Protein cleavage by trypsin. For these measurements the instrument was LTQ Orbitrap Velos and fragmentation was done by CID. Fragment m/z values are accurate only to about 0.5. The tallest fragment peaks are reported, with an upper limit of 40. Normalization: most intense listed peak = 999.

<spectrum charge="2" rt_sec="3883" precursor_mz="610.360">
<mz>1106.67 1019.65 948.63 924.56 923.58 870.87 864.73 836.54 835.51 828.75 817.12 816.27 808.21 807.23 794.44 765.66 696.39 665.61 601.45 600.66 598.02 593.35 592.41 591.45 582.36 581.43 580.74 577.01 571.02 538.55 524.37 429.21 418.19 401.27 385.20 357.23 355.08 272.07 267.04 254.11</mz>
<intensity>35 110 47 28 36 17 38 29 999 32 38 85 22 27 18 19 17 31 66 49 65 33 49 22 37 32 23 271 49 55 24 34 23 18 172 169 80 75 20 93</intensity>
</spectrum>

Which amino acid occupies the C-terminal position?
Lysine, symbol K.

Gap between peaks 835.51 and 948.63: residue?
Between the peaks lies a gap of 113.12, matching leucine or isoleucine (L/I), for which the residue mass is 113.08.

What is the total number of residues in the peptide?
Residues: 11.

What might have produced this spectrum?
* ISAIPTLMVFK [confident, 99%]

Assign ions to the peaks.
835.51 -> y7, 385.20 -> b4, 357.23 -> a4, 1019.65 -> y9, 254.11 -> b3-H2O, 272.07 -> b3, 601.45 -> parent-H2O++, 948.63 -> y8, 1106.67 -> y10, 836.54 -> y7 isotope, 524.37 -> y4, 418.19 -> y7++, 696.39 -> b7